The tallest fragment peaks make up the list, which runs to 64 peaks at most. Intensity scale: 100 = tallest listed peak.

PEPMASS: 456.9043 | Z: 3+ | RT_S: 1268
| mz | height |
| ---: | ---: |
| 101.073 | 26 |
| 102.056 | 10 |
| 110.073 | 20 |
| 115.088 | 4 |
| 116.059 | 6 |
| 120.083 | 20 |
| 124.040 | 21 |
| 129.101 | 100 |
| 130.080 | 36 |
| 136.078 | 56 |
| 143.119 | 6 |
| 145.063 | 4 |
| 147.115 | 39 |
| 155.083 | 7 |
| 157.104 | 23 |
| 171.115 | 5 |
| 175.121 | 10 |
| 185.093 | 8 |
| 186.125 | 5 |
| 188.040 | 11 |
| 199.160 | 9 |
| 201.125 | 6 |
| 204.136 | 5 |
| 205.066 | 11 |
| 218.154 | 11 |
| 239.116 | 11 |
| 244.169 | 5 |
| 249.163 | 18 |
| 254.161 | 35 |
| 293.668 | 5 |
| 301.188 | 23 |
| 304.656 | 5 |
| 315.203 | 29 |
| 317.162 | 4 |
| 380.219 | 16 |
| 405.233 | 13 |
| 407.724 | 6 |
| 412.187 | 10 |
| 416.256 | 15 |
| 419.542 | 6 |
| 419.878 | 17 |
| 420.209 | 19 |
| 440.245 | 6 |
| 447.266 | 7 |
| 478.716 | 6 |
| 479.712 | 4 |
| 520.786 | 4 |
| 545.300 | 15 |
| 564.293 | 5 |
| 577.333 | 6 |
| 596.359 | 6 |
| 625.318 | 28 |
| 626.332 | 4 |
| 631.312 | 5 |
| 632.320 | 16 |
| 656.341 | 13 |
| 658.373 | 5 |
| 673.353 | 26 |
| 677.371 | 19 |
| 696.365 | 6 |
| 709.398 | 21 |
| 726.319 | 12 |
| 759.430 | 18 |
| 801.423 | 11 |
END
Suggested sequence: RPWQGAQETPAK
Certainty: 99%
PTMs: none
Chemical formula: C60H93N19O18
Error: -2.6 ppm
Backbone bonds with an ion: 10 of 11
From protein: Galactose-1-phosphate uridylyltransferase (galT, P09148)
Location: 31-42
Observed mass: 1367.691 Da
Fragment ions:
m/z 101.073: imm. Q
m/z 102.056: imm. E
m/z 147.115: y1
m/z 201.125: y2-NH3
m/z 218.154: y2
m/z 254.161: b2
m/z 304.656: b5-NH3^2+
m/z 315.203: y3
m/z 416.256: y4
m/z 440.245: b3
m/z 545.300: y5
m/z 625.318: b5
m/z 656.341: y6-NH3
m/z 673.353: y6
m/z 696.365: b6
m/z 801.423: y8

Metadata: The sample comes from Escherichia coli. The sample: material: cells; extract: insoluble protein aggregates (detergent-washed pellet). Protein digestion was performed with trypsin. Instrument of acquisition: Q Exactive HF.